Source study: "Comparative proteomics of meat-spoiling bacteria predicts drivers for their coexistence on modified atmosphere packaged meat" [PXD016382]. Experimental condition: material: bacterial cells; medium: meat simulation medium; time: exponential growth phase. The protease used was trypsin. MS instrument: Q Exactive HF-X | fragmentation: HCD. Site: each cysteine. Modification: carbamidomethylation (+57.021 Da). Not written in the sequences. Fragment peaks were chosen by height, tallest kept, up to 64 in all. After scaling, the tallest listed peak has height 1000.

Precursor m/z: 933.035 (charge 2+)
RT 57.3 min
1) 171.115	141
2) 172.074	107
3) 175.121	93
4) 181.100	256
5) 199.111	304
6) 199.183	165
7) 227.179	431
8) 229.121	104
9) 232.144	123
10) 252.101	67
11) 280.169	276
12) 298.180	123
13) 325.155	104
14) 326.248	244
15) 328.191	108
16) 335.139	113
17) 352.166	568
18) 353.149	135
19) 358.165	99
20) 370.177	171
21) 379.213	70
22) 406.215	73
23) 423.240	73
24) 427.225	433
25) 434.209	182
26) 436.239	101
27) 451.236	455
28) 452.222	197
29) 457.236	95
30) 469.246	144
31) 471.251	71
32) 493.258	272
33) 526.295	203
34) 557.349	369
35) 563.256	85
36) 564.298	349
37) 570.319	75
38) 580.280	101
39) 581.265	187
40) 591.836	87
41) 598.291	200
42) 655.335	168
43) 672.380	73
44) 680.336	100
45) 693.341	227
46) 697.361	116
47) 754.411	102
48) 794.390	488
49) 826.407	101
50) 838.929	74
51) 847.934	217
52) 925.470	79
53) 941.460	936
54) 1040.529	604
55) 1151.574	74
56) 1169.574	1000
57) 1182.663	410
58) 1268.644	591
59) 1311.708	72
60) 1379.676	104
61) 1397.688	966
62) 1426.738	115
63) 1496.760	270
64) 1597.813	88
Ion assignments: 175.121 y1, 199.183 a2, 227.179 b2, 326.248 b3, 557.349 y5, 591.836 y11++, 672.380 y6, 1182.663 y11, 1311.708 y12, 1426.738 y13
Shortlist:
#1 LLVLDEPTAQLDPIATR (0.99)
Chemical formula: C83H141N21O27 | Monoisotopic mass: 1864.0306 Da | Intensity explained: 14% | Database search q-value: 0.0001 | Residues whose order the peaks leave open: P7-L11, P13-T16
Likely interfering peptide: GNPTVEVEVFTEAGGFGR [z=2] - 172.074 b2, 232.144 y2, 370.177 b4, 379.213 y3, 436.239 y4, 469.246 b5, 493.258 y5, 564.298 y6, 598.291 b6, 693.341 y7, 697.361 b7, 794.390 y8, 826.407 b8, 925.470 b9, 941.460 y9, 1040.529 y10, 1169.574 y11, 1268.644 y12, 1397.688 y13, 1496.760 y14, 1597.813 y15